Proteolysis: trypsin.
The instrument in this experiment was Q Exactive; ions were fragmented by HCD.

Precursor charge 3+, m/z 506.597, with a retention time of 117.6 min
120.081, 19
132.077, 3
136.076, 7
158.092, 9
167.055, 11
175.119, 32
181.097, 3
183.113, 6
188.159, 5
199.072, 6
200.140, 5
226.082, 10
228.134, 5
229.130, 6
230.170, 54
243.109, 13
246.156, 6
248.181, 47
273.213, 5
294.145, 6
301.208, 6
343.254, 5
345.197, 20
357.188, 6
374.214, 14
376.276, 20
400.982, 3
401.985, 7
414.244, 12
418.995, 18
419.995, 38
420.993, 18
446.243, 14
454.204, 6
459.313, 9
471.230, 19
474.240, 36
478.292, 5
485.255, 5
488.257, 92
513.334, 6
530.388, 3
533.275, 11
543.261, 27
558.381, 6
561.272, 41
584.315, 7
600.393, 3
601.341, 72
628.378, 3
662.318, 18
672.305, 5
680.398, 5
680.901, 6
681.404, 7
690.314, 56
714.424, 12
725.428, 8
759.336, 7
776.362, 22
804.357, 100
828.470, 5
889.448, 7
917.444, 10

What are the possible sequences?
(tmt)-DESENLLNQAR (prob. 99%)

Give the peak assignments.
- 158.09: y1-NH3+
- 175.12: y1+
- 200.14: internal-NL-CO
- 228.13: internal-NL
- 229.13: y2-NH3+
- 230.17: intact tag
- 243.11: internal-NQ
- 246.16: y2+
- 345.20: b1+
- 357.19: y3-NH3+
- 374.21: y3+
- 446.24: a2+
- 471.23: y4-NH3+
- 474.24: b2+
- 488.26: y4+
- 533.28: a3+
- 543.26: b3-H2O+
- 561.27: b3+
- 584.32: y5-NH3+
- 601.34: y5+
- 662.32: a4+
- 672.31: b4-H2O+
- 690.31: b4+
- 714.42: y6+
- 776.36: a5+
- 804.36: b5+
- 828.47: y7+
- 889.45: a6+
- 917.44: b6+

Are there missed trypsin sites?
No site was missed.

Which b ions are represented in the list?
b1, b2, b3, b4, b5 and b6.

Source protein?
Laminin subunit alpha-4 (LAMA4, Q16363), residues 667 to 677.